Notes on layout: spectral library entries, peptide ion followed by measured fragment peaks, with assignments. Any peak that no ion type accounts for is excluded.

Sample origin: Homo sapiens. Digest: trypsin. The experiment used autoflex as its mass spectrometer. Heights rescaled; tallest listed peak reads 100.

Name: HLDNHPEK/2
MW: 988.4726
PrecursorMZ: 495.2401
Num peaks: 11
223.152 29 a2
251.155 20 b2
373.207 65 y3
480.219 38 b4
486.236 40 p-H2O^2
589.280 30 a5
617.276 48 b5
697.319 13 b6-NH3
739.330 69 y6
843.379 18 b7
852.415 100 y7
Assignment confidence: very strong, 98%